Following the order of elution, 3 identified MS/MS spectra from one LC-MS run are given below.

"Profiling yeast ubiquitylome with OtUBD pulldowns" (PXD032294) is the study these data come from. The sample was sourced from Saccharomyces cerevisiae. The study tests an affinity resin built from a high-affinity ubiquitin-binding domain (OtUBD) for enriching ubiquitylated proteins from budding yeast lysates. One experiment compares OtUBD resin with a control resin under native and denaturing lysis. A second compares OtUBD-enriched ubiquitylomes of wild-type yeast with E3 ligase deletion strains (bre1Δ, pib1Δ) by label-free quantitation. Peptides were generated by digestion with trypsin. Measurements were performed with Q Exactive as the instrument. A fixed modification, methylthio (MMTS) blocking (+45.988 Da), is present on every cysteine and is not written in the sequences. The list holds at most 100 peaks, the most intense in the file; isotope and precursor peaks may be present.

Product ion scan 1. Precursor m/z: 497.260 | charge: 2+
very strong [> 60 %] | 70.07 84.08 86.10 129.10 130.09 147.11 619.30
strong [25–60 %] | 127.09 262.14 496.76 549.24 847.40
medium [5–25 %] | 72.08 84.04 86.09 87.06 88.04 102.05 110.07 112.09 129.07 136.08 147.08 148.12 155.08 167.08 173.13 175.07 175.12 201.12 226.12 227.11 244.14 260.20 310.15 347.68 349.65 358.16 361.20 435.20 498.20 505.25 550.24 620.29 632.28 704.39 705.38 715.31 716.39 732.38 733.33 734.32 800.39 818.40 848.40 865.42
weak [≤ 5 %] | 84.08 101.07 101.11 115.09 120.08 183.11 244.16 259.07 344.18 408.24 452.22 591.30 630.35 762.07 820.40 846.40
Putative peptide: SRFNNLDK, high, 99%
Explained peaks:
- immonium K-NH3, 84.08
- immonium L/I, 86.10
- immonium N, 87.06
- immonium D, 88.04
- immonium K, 101.11
- immonium R-NH3, 112.09
- immonium F, 120.08
- y1-H2O, 129.10
- y1-NH3, 130.09
- y1, 147.11
- y1 13C, 148.12
- b2-NH3, 227.11
- b2, 244.14
- y2, 262.14
- b5(2+), 310.15
- b4, 505.25
- a5, 591.30
- b5, 619.30
- a6, 704.39
- a6 13C, 705.38
- b6, 732.38
- b7, 847.40
- b7 13C, 848.40

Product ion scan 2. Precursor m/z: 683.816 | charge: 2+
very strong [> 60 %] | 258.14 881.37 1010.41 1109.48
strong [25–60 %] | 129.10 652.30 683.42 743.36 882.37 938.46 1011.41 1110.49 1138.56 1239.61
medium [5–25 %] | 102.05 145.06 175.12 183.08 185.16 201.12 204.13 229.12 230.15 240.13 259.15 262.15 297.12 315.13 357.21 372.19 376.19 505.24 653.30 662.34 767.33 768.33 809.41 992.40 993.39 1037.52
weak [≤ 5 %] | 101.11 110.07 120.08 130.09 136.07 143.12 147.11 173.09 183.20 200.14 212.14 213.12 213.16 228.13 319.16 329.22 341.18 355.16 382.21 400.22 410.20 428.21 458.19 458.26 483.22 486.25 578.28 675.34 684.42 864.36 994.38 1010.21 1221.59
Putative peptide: SGIVENDFENRS, high, 99%
Explained peaks:
- immonium E, 102.05
- immonium F, 120.08
- b2, 145.06
- internal IV-CO, 185.16
- internal VE-CO, 201.12
- internal IV, 213.16
- internal VE, 229.12
- a3, 230.15
- b3-H2O, 240.13
- b3, 258.14
- b3 13C, 259.15
- y2, 262.15
- a4, 329.22
- b4, 357.21
- y3, 376.19
- a5, 458.26
- b5, 486.25
- y4, 505.24
- y5, 652.30
- y5 13C, 653.30
- y6, 767.33
- y6 13C, 768.33
- y7, 881.37
- y7 13C, 882.37
- y8-H2O, 992.40
- y8-NH3, 993.39
- y8, 1010.41
- y8 13C, 1011.41
- y9, 1109.48
- y9 13C, 1110.49

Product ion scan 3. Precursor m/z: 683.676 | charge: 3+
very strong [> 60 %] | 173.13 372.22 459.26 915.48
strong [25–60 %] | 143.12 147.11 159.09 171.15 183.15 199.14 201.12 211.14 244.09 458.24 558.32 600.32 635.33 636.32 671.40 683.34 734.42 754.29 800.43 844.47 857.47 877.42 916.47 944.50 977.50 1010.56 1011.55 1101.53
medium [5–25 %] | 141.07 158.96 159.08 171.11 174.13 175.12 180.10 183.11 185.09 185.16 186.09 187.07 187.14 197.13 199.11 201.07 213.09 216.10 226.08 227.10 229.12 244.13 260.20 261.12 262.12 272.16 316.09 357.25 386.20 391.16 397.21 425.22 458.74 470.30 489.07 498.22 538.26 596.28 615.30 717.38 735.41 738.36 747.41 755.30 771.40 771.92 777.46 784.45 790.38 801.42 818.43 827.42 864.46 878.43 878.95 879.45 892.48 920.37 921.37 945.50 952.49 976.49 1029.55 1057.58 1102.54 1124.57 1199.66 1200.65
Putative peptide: FNELFSPIGEPTQEEALK, fairly high, 90%
Explained peaks:
- y1, 147.11
- y2, 260.20
- b2, 262.12
- b3, 391.16
- y8(2+), 458.24
- y8(2+) 13C, 458.74
- y6, 717.38
- y7, 818.43
- y8, 915.48
- y8 13C, 916.47
Apparently also in the isolation window: SLANPIMTFSQNEVGLHDTRYPIK, charge 4, m/z 683.60; its peaks: b2 201.12, b3 272.16, y3 357.25, b4 386.20, y6 777.46, y8 1029.55